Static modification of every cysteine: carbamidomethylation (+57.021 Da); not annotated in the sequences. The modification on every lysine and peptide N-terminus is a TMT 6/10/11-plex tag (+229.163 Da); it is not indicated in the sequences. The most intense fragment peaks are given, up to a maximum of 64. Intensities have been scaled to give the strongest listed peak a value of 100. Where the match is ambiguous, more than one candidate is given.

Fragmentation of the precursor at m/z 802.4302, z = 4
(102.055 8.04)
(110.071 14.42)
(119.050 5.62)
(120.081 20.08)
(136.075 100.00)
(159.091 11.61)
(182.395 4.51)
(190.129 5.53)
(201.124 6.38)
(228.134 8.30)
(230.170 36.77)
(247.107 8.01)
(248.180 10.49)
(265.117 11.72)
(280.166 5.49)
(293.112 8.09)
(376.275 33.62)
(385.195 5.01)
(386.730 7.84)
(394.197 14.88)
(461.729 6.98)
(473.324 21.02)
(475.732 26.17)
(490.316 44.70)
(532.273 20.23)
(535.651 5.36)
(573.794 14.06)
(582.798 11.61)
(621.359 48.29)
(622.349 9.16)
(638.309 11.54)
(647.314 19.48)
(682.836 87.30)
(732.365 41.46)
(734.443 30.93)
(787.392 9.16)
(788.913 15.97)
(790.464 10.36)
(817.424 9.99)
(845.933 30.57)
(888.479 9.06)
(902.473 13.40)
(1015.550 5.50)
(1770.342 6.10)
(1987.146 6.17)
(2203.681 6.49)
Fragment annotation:
- imm(E), 102.055
- imm(H), 110.071
- imm(F), 120.081
- imm(Y), 136.075
- LGG internal, 228.134
- cleaved tag, 230.170
- YT-H2O internal, 247.107
- YT internal, 265.117
- YE internal, 293.112
- y1, 376.275
- b5-H2O²⁺, 385.195
- b5²⁺, 394.197
- b6²⁺, 475.732
- y2, 490.316
- b7²⁺, 532.273
- b8-H2O²⁺, 573.794
- b8²⁺, 582.798
- y3, 621.359
- b9-H2O²⁺, 638.309
- b9²⁺, 647.314
- b10²⁺, 682.836
- b11²⁺, 732.365
- y4, 734.443
- b5, 787.392
- b12²⁺, 788.913
- b13²⁺, 817.424
- b14²⁺, 845.933
- b15²⁺, 902.473
Ranking:
  DFGTHYITEAVLGGIYEYTLIMNK | 99%
PTMs: only the fixed ones | Monoisotopic mass: 3205.6775 Da | Error: +4.4 ppm | Bond coverage: 15 of 23 | Protein's organism: Bos taurus | Precursor neutral mass: 3205.692 Da

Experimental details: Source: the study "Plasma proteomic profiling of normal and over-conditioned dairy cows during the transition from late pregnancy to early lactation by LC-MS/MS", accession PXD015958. This sample is of Bos taurus origin. enzyme=trypsin. Instrument: Q Exactive Plus.